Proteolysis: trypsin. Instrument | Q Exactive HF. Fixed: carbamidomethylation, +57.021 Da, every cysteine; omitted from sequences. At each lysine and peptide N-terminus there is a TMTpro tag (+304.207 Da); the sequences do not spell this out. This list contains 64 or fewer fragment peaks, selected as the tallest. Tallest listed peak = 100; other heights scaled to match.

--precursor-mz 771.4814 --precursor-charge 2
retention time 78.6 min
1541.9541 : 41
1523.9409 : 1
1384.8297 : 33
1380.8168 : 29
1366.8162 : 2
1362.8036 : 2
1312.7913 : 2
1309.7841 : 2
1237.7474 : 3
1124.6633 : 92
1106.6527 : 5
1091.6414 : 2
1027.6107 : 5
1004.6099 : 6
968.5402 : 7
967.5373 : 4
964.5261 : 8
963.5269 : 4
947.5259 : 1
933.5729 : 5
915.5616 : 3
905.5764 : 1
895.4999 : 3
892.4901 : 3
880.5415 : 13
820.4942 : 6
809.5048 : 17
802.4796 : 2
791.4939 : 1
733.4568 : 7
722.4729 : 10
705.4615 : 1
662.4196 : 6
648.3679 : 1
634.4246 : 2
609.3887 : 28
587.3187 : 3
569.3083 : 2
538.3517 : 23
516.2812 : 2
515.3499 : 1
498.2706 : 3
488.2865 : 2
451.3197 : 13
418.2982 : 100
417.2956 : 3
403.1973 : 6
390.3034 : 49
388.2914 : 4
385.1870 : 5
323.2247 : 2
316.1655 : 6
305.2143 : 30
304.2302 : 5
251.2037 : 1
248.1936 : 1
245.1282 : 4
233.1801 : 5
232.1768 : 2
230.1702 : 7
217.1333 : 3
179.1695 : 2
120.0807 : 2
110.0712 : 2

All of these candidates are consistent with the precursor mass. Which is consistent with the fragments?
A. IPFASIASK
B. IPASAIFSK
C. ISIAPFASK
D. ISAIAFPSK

IPFASIASK, candidate A. The matched b and y ions number 16 for A, 8 for B, 8 for C and 6 for D.

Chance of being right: 99%
Peaks accounted for:
120.08,immonium F
217.13,PF-CO internal
245.13,PF internal
305.21,whole tag
316.17,PFA internal
390.30,a1
403.20,PFAS internal
418.30,b1
451.32,y1
515.35,b2
516.28,PFASI internal
538.35,y2
587.32,PFASIA internal
609.39,y3
634.42,a3
662.42,b3
705.46,a4
722.47,y4
733.46,b4
791.49,y5-H2O
802.48,b5-H2O
809.50,y5
820.49,b5
880.54,y6
905.58,a6
915.56,b6-H2O
933.57,b6
1004.61,b7
1027.61,y7
1091.64,b8
1106.65,y8-H2O
1124.66,y8
1541.95,prec